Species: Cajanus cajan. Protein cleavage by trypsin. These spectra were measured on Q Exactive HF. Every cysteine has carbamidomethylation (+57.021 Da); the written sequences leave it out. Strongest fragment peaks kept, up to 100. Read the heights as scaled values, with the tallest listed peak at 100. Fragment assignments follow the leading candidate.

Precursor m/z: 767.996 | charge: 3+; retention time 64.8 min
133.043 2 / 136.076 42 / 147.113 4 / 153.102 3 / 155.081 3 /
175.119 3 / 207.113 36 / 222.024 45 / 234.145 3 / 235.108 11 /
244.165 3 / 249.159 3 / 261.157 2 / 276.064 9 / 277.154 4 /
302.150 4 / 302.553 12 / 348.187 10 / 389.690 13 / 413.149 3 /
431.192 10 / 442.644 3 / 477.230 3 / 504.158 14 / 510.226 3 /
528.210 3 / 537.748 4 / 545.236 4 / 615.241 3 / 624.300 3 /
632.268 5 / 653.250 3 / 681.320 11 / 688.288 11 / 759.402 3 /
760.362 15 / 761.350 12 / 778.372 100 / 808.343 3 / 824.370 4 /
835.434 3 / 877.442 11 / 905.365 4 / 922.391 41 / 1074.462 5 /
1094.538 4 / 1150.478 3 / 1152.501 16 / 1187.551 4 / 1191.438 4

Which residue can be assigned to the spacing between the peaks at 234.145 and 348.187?
The gap equals 114.042 and corresponds to asparagine (N), which has a residue mass of 114.043.

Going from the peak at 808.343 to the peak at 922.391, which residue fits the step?
The interval measures 114.048 and matches asparagine (N), residue mass 114.043.

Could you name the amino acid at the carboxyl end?
Residue: lysine (K).

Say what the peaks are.
147.113 -> y1; 234.145 -> y2; 348.187 -> y3; 477.230 -> y4; 624.300 -> y5; 681.320 -> y6; 778.372 -> y7; 389.690 -> y7++; 877.442 -> y8; 1152.501 -> y10; 235.108 -> b2; 808.343 -> b8; 922.391 -> b9; 510.226 -> b10++; 1150.478 -> b11; 760.362 -> y7-H2O; 761.350 -> y7-NH3; 905.365 -> b9-NH3; 207.113 -> a2; 155.081 -> internal PG; 276.064 -> internal CD; 302.150 -> internal PGF; 431.192 -> internal PGFE; 504.158 -> internal PMCD; 545.236 -> internal PGFEN; 632.268 -> internal PGFENS; 133.043 -> Imm-C(cam); 136.076 -> Imm-Y

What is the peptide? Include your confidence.
AYGSGKEDNPMCDVPGFENSK
Reliability: confident, 99%

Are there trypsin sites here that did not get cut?
1 found, after K6.

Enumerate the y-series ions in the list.
y1, y2, y3, y4, y5, y6, y7, y8 and y10.

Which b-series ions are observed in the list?
b2, b8, b9, b10 and b11.

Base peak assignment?
Peak at m/z 778.372, assigned y7: the last 7 residues (PGFENSK), charge 1+.